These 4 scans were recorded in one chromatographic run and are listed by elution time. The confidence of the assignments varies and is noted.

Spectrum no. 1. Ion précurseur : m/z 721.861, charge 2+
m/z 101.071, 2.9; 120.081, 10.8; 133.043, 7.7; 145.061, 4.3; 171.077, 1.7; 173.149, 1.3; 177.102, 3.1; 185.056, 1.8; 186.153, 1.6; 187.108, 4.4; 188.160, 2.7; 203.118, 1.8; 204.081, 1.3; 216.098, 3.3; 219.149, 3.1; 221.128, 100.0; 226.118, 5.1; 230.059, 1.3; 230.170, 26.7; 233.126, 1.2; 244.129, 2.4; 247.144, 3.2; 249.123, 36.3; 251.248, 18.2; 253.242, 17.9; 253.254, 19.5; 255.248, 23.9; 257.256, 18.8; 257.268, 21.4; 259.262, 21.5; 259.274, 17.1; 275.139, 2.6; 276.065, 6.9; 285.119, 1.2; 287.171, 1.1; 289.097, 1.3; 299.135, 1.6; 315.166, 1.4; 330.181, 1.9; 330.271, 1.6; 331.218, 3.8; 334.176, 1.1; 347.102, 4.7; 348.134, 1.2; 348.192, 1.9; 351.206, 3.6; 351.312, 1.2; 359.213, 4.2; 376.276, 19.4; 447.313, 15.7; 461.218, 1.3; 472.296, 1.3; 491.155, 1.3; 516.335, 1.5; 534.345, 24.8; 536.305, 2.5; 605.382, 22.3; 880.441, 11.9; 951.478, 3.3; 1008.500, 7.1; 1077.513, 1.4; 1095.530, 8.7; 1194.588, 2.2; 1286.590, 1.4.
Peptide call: TFVSGAC[Carbamidomethyl]DASAK[TMT6plex] [almost certain, 99%]
Fragment matches: 221.128 [a2], 249.123 [b2], 230.170 [cleaved tag], 534.345 [y3], 605.382 [y4], 376.276 [y1], 447.313 [y2], 880.441 [y6], 120.081 [imm(F)], 1095.530 [y9], 133.043 [imm(C(cam))], 1008.500 [y8], 276.065 [int. C[Carbamidomethyl]D], 226.118 [int. VSG-H2O], 347.102 [int. AC[Carbamidomethyl]D], 187.108 [int. VS], 145.061 [int. SG], 951.478 [y7], 216.098 [int. SGA], 247.144 [int. FV], 219.149 [int. FV-CO], 244.129 [int. VSG], 1194.588 [y10], 348.192 [b3], 330.181 [b3-H2O], 516.335 [y3-H2O], 1077.513 [y9-H2O], 315.166 [int. VSGA], 289.097 [int. GAC[Carbamidomethyl]], 334.176 [int. FVS]

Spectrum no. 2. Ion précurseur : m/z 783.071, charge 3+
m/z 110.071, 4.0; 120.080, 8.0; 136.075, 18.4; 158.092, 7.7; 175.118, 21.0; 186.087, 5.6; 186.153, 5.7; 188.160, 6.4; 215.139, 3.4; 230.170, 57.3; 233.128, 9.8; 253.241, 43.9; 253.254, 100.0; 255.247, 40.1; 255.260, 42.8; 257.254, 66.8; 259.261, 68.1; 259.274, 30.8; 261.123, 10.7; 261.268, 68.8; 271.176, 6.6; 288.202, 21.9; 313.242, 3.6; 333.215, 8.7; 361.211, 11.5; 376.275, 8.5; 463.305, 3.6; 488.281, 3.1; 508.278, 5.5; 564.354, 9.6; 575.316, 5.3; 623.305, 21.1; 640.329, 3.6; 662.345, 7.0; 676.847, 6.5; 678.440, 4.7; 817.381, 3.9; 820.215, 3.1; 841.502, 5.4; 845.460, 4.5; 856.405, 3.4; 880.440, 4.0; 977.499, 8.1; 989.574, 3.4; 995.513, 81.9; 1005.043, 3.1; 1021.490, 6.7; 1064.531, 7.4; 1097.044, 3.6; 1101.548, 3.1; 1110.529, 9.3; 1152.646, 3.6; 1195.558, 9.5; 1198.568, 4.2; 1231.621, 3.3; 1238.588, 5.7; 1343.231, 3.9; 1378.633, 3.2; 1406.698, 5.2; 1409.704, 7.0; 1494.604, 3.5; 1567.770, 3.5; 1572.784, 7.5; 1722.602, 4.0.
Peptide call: [TMT6plex]-MFDK[TMT6plex]EQN[Deamidated]GYISSAELR [almost certain, 99%]
Fragment matches: 995.513 [y9], 230.170 [cleaved tag], 288.202 [y2], 623.305 [b3], 175.118 [y1], 136.075 [imm(Y)], 361.211 [b1], 1110.529 [y10], 333.215 [a1], 977.499 [y9-H2O], 120.080 [imm(F)], 158.092 [y1-NH3], 1572.784 [b9], 1409.704 [b8], 662.345 [y6], 1021.490 [b14-H2O++], 271.176 [y2-NH3], 676.847 [b7++], 1238.588 [y11], 508.278 [b2], 575.316 [y5], 488.281 [y4]

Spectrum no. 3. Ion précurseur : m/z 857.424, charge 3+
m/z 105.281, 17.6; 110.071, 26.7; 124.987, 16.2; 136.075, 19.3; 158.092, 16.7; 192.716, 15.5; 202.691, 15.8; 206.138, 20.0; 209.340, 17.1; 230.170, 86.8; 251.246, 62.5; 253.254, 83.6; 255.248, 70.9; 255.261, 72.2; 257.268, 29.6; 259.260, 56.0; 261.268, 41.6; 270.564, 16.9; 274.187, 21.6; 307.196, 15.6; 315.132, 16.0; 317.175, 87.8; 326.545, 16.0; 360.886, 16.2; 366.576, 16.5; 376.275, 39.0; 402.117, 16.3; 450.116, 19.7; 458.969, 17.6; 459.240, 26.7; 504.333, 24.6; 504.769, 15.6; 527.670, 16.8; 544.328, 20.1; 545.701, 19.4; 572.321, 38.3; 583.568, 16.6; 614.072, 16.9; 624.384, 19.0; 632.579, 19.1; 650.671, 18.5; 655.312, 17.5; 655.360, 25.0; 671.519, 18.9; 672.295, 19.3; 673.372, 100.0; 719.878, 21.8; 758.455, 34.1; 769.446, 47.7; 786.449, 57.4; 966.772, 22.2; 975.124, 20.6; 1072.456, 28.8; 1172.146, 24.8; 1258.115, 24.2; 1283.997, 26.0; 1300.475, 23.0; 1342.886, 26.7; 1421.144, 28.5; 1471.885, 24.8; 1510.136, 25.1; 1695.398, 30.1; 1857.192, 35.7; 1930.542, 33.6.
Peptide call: [TMT6plex]-DNLTLWTSDMQGEDTEQK[TMT6plex] isolated at M+1 [more likely than not, 80%]
Fragment matches: 673.372 [b4], 230.170 [cleaved tag], 786.449 [b5], 376.275 [y1], 572.321 [b3], 758.455 [a5], 459.240 [b2], 655.360 [b4-H2O], 504.333 [y2], 544.328 [a3]

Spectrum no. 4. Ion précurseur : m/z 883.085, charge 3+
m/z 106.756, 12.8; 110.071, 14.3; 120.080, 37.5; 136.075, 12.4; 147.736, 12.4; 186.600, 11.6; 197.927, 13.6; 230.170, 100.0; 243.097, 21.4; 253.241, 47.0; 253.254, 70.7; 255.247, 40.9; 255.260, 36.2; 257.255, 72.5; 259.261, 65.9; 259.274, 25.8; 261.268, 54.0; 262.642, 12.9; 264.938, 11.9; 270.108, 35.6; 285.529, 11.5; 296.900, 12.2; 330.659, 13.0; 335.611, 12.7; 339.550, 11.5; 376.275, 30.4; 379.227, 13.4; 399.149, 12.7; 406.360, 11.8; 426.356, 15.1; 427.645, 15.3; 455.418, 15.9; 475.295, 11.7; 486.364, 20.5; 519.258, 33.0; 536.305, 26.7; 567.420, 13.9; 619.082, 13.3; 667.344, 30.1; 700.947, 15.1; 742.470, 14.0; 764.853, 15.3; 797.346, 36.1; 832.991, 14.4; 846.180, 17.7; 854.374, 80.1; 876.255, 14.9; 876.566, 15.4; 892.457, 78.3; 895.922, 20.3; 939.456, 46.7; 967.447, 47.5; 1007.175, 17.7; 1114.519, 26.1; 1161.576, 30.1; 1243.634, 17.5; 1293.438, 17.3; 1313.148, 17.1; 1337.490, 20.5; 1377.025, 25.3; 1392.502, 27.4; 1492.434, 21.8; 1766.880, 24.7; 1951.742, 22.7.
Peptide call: [TMT6plex]-SSDYDGLFLSN[Deamidated]GPGDPQMC[Carbamidomethyl]K[TMT6plex] [highly likely, 90%]
Fragment matches: 230.170 [cleaved tag], 854.374 [b6], 892.457 [y5], 967.447 [b7], 939.456 [a7], 120.080 [imm(F)], 797.346 [b5], 270.108 [int. N[Deamidated]GP], 519.258 [b3], 376.275 [y1], 667.344 [y3], 536.305 [y2], 1114.519 [b8], 136.075 [imm(Y)]

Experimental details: Derived from Mytilus galloprovincialis. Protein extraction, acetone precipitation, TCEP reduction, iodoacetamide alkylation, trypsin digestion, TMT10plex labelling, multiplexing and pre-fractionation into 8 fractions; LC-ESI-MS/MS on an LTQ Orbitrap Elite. The sample: material: oocytes; multiplexed conditions: seawater control, DMSO 1.5 M, ethylene glycol 1.5 M, each cryoprotectant with flash freezing or monitored slow freezing; fraction: 3. The peptides result from digestion with trypsin. What were the spectra measured on? LTQ Orbitrap Elite.